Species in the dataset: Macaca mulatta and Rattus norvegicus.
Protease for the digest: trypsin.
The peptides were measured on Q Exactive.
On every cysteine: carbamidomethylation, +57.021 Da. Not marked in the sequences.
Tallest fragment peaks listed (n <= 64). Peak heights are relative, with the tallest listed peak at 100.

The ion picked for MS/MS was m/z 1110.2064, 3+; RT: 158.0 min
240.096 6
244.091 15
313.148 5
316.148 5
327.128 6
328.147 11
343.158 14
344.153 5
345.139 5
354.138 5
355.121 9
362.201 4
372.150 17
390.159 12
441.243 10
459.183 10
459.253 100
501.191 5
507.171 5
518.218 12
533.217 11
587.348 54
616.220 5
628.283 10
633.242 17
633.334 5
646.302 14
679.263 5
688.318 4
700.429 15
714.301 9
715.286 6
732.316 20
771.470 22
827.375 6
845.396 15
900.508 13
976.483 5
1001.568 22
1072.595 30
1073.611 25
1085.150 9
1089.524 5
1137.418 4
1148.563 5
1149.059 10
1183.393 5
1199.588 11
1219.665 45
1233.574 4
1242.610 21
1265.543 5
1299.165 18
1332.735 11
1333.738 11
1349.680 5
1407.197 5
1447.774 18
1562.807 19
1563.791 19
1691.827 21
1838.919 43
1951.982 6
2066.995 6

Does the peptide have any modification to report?
No, none.

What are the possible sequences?
SSSQQDVISTTQDIFEDDIFATEAIKPSQK - almost certain, 99%

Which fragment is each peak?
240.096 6 none
244.091 15 b3-H2O
313.148 5 PSQ internal
316.148 5 none
327.128 6 TQD-H2O internal
328.147 11 none
343.158 14 QDV internal
344.153 5 SQQ internal
345.139 5 TQD internal
354.138 5 none
355.121 9 none
362.201 4 y3
372.150 17 b4-H2O
390.159 12 b4
441.243 10 y4-H2O
459.183 10 SQQD internal
459.253 100 y4
501.191 5 b5-NH3
507.171 5 FEDD internal
518.218 12 b5
533.217 11 none
587.348 54 y5
616.220 5 b6-NH3
628.283 10 none
633.242 17 b6
633.334 5 none
646.302 14 none
679.263 5 none
688.318 4 none
700.429 15 y6
714.301 9 b7-H2O
715.286 6 b7-NH3
732.316 20 b7
771.470 22 y7
827.375 6 b8-H2O
845.396 15 b8
900.508 13 y8
976.483 5 none
1001.568 22 y9
1072.595 30 y10
1073.611 25 none
1085.150 9 none
1089.524 5 y19-NH3++
1137.418 4 none
1148.563 5 y20++
1149.059 10 y20++ 13C
1183.393 5 none
1199.588 11 none
1219.665 45 y11
1233.574 4 none
1242.610 21 y22++
1265.543 5 none
1299.165 18 y23++
1332.735 11 y12
1333.738 11 y12 13C
1349.680 5 none
1407.197 5 none
1447.774 18 y13
1562.807 19 y14
1563.791 19 none
1691.827 21 y15
1838.919 43 y16
1951.982 6 y17
2066.995 6 y18

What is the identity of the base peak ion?
m/z 459.253 is assigned as y4, that is, the last 4 residues (PSQK), charge 1+.

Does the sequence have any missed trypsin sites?
Zero missed sites.

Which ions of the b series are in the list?
b4, b5, b6, b7 and b8.